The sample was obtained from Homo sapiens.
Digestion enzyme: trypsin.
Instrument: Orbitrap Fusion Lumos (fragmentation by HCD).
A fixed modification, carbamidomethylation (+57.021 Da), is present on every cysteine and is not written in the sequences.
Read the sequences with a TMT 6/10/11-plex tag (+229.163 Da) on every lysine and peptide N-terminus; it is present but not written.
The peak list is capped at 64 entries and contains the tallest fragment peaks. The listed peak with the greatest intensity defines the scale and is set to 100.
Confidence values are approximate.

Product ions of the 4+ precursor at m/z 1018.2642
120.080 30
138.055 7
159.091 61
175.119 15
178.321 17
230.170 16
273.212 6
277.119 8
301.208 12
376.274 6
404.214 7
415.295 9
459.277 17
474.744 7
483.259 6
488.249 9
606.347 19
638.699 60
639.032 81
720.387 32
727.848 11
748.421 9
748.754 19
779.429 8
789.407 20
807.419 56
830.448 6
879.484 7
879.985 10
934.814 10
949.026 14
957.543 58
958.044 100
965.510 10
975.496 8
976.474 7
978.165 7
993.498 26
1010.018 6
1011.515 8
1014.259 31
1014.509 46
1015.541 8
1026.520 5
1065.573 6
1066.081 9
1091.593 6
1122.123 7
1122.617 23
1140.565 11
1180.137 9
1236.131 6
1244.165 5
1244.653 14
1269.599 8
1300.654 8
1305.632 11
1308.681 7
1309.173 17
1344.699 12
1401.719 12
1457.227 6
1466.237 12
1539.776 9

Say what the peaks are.
y(1) +R 175.119, y(5)^2 415.295, y(14)^2 957.543, y(14)^3 638.699, y(16)^2 +TD 1065.573, y(17)^2 +L 1122.123, y(17)^3 748.421, y(19)^2 +ED 1244.165, y(20)^2 +E 1308.681, y(24)^3 1026.520, b(1) +A 301.208, b(3) +SA 459.277, b(4) +F 606.347, b(5) +N 720.387, b(6) +S 807.419, b(7) +W 993.498, b(8) +F 1140.565, b(9) +E 1269.599, y(14)-17^2 949.026, y(23)-17^2 1457.227, b(6)-18 789.407, b(7)-18 975.496, b(7)-17 976.474, a(1) 273.212, a(6) 779.429, a(7) 965.510, internal FE 277.119, F immonium 120.080, W immonium 159.091, tag ion 230.170, y(14)^3+i 639.032, y(17)^3+i 748.754, y(14)^2+i 958.044, y(16)^2+i 1066.081, y(20)^2+i 1309.173

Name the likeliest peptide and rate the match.
ASAFNSWFENAEEDLTDPVRCNSLEEIKALR
Reliability: confident, 99%

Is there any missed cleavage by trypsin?
Missed after R20 and K28; count 2.